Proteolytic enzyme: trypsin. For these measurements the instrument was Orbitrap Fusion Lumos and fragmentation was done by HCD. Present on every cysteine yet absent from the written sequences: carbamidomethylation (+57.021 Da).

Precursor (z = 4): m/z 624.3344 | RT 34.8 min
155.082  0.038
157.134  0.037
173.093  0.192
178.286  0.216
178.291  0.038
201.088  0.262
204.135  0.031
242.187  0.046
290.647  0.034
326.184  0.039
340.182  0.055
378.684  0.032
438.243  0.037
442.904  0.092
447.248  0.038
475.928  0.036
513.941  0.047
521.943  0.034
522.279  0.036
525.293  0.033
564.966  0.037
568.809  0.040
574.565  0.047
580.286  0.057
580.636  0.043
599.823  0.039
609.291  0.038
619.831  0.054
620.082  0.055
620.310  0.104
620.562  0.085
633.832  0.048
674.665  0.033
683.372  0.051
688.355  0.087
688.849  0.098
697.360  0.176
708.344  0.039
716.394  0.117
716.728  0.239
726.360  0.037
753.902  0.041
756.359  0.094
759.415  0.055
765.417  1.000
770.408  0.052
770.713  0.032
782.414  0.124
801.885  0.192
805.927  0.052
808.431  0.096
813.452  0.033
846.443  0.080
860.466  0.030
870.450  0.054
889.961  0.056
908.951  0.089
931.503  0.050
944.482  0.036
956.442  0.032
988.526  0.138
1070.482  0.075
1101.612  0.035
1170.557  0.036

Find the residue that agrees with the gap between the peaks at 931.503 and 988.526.
Here the gap is 57.023, a match for glycine (G) with its residue mass of 57.021.

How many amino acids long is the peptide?
23 residues.

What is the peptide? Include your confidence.
AEFVRISGAGIQESHVHDVTITK
Assignment confidence: confident, 99%

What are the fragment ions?
173.093 → a2+
201.088 → b2+
521.943 → y14+++
522.279 → y14+++ isotope
525.293 → y9++
568.809 → y10++
619.831 → parent-H2O++++
620.082 → parent-NH3++++
683.372 → y19+++
688.355 → y12-H2O++
688.849 → y12-NH3++
697.360 → y12++
716.394 → y20+++
716.728 → y20+++ isotope
753.902 → y13++
765.417 → y21+++
782.414 → y14++
808.431 → y22+++
813.452 → y7+
846.443 → y16++
860.466 → b8+
889.961 → y17++
931.503 → b9+
988.526 → b10+
1101.612 → b11+
Probable co-eluting peptide: GKEQHVTIPAHQVNAEFFEEGK, charge 4, m/z 624.57; its peaks: y2+ 204.135, b5+ 580.286, y5+ 609.291, y6+ 756.359, y8+ 956.442, y9+ 1070.482